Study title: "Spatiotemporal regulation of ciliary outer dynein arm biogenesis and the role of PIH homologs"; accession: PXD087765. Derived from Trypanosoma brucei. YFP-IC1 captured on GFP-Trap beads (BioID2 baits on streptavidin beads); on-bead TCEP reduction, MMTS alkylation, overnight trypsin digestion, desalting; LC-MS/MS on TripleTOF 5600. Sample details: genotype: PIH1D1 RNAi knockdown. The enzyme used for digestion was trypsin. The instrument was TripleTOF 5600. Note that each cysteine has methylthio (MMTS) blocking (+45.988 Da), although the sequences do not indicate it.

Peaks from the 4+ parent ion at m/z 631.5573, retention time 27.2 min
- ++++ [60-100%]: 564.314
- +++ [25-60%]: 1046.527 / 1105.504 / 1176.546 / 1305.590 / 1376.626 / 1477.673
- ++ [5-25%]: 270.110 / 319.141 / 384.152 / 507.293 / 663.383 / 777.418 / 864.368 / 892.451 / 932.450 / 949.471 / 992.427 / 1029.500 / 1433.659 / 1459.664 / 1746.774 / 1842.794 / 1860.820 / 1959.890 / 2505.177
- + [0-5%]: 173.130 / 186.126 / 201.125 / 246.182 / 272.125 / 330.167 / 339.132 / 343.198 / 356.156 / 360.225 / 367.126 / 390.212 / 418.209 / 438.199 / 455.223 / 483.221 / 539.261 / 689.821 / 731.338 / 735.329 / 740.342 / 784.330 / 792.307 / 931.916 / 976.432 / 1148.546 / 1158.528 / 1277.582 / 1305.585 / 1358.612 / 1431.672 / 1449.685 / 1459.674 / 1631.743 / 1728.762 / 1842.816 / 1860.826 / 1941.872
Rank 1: SIEMHHEQLAEATPGDNVGFNVK
How sure: firm
Close rivals: -
Elemental formula: C108H167N31O37S
Monoisotopic mass: 2522.1860 Da
Mass error: +5.6 ppm
Intensity explained: 86%
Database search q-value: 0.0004
Measured neutral mass: 2522.200 Da
Residues whose order the peaks leave open: S1-I2, M4-H6, V22-K23
Assignments: 246.182 y2 | 360.225 y3 | 507.293 y4 | 564.314 y5 | 663.383 y6 | 892.451 y8 | 949.471 y9 | 1046.527 y10 | 201.125 b2 | 330.167 b3 | 735.329 b6 | 864.368 b7 | 992.427 b8 | 1105.504 b9 | 1176.546 b10 | 1305.590 b11 | 1376.626 b12 | 1477.673 b13 | 1631.743 b15 | 1746.774 b16 | 1860.820 b17 | 1959.890 b18 | 343.198 y3-NH3 | 932.450 y9-NH3 | 1029.500 y10-NH3 | 1158.528 b10-H2O | 1358.612 b12-H2O | 1459.664 b13-H2O | 1728.762 b16-H2O | 1842.816 b17-H2O | 1941.872 b18-H2O | 173.130 a2 | 1148.546 a10 | 1277.582 a11 | 1449.685 a13 | 270.110 internal-PGD | 272.125 internal-AEA | 319.141 internal-GFN | 384.152 internal-PGDN | 418.209 internal-NVGF | 483.221 internal-PGDNV